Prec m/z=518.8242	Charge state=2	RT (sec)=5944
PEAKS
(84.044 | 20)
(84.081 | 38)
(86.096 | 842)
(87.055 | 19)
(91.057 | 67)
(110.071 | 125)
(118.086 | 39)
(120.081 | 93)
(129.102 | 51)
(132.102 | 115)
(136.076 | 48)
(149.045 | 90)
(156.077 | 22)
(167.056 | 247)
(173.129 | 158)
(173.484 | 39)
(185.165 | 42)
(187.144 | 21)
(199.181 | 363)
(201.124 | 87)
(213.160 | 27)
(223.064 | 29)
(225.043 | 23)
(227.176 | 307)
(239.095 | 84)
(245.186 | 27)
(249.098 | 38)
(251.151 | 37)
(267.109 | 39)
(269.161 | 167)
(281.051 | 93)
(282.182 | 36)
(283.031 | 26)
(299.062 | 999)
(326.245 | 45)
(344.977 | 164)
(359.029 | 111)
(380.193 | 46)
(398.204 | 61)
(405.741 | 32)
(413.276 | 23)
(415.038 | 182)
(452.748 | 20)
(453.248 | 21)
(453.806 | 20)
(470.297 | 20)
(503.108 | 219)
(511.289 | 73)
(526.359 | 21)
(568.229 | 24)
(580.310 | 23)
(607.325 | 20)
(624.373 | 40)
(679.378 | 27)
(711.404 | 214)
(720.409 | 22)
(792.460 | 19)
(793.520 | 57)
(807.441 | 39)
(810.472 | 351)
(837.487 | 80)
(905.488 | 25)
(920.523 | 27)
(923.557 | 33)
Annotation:
mz,ion
86.096,immonium L/I
199.181,a_2
810.472,y_7
227.176,b_2
711.404,y_6
269.161,y_2
173.129,internal-SL-28
110.071,immonium H
132.102,y_1
201.124,internal-SL
511.289,y_4
398.204,y_3
380.193,y_3-18
326.245,b_3
185.165,internal-LV-28
624.373,y_5
267.109,internal-EH
249.098,internal-EH-18
251.151,y_2-18
923.557,y_8
405.741,y_7(2+)
213.160,internal-LV
413.276,b_4
526.359,b_5
84.044,immonium E-18
792.460,y_7-18
Ranking:
1. LLVSLLEHL: 0.99
Elemental formula: C49H85N11O13; Monoisotopic mass: 1035.6328 Da; Intensity explained: 51%; Cleavages seen: 8 of 8; Protein match: Eukaryotic translation initiation factor 2-alpha kinase 1 (EIF2AK1, Q9BQI3); Protein's organism: Homo sapiens; Residues whose order the peaks leave open: none

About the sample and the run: The sample was taken from Homo sapiens. Digestion enzyme: none used. Instrument: Orbitrap Fusion, HCD.